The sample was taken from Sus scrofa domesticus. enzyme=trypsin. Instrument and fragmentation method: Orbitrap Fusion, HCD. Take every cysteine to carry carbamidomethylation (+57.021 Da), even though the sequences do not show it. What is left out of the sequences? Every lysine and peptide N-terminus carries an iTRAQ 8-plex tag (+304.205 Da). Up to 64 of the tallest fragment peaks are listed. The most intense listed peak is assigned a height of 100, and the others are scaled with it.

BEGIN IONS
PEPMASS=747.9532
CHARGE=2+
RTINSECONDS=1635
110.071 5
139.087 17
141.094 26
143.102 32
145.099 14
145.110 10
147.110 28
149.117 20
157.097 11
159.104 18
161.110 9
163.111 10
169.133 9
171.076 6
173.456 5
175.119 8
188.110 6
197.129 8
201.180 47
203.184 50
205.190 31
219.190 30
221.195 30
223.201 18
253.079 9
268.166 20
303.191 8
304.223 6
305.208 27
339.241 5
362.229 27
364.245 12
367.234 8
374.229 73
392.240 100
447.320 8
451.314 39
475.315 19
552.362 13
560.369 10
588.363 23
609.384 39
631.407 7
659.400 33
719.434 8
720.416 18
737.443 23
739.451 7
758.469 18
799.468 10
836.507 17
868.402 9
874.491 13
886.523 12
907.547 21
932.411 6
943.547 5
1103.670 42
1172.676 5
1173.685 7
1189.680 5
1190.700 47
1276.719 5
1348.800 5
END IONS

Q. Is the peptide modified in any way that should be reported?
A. No, nothing to report.

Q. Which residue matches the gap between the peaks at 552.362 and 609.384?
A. The gap comes to 57.022. The residue that fits is glycine (G), residue mass 57.021.

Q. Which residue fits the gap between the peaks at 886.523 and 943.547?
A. Gap: 57.024 | Match: glycine (G) | Residue mass: 57.021

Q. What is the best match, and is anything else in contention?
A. SPVAVQGTK
Certainty: 99%
Not ruled out: nothing close

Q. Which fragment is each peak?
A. 392.240: b_1; 1103.670: y_8; 609.384: y_3; 451.314: y_1; 659.400: b_4; 737.443: y_4; 588.363: b_3; 907.547: y_6; 268.166: PVA internal; 720.416: y_4-NH3; 758.469: b_5; 836.507: y_5; 552.362: y_2; 364.245: a_1; 886.523: b_6; 560.369: a_3; 367.234: PVAV internal; 719.434: y_4-H2O; 631.407: a_4; 943.547: b_7

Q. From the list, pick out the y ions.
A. y1, y2, y3, y4, y5, y6 and y8.

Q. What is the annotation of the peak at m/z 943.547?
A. The peak at m/z 943.547 is b_7: the first 7 residues (SPVAVQG), charge 1+.